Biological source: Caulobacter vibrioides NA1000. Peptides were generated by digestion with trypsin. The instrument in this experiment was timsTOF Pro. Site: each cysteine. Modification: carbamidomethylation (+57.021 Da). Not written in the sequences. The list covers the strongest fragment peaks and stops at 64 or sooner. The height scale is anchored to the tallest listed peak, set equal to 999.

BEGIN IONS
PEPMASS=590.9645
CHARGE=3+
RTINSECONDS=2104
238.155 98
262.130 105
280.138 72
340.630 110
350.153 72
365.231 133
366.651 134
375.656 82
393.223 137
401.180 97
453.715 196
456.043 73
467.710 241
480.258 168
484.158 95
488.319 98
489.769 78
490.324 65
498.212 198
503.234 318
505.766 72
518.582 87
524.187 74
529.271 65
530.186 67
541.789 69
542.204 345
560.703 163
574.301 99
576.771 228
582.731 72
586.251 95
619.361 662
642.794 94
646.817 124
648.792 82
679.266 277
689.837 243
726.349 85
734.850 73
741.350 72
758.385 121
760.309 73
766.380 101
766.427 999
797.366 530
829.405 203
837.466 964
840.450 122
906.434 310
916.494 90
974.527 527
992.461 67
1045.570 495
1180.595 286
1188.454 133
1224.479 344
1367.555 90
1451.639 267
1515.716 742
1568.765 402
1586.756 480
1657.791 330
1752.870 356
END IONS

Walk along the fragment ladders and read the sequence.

A precursor at m/z 590.9645 with charge 3+ means a neutral mass of 1769.872 Da.

y series, C-terminal residue first, counted from water plus a proton (19.018):
y ion 488.319: +469.301 = an open gap
y ion 619.361: +131.042 = M
y ion 766.427: +147.066 = F
y ion 837.466: +71.039 = A
y ion 974.527: +137.061 = H
y ion 1045.570: +71.043 = A
y ion 1515.716: +470.146 = an open gap
y ion 1586.756: +71.040 = A
y ion 1657.791: +71.035 = A
The last y ion falls 113.09 short of MH+, which corresponds to L/I

From the N-terminus, the b series, with one proton (1.007) as its origin:
b ion 393.223: +392.216 = an open gap
b ion 480.258: +87.035 = S
b ion 797.366: +317.108 = tentatively M + W, order unknown

Joining the ladders at b 393.223 and y 1515.716: 137.05 = H
Joining the ladders at b 480.258 and y 1045.570: 246.06 = tentatively D + M, order unknown

Reading, N- to C-terminus: LAAHS<gap 246.06>AHAFM<gap 469.301> (unresolved stretches are given as masses). Read L as L or I.

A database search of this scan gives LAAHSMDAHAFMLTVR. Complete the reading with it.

Gap 246.06 -> MD (246.067)
Gap 469.301 -> LTVR (469.301)
The whole peptide comes to 1769.871 Da, against 1769.872 measured.

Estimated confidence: 99%
Peak identities: b3-H2O (238.16), internal-AFM (350.15), a4 (365.23), b4 (393.22), b9++ (467.71), b5 (480.26), y4 (488.32), b10++ (503.23), b11++ (576.77), y5 (619.36), y12++ (689.84), y6 (766.43), b8 (797.37), y15++ (829.41), y7 (837.47), y8 (974.53), y9 (1045.57), y13 (1515.72), y14-H2O (1568.77), y14 (1586.76), y15 (1657.79)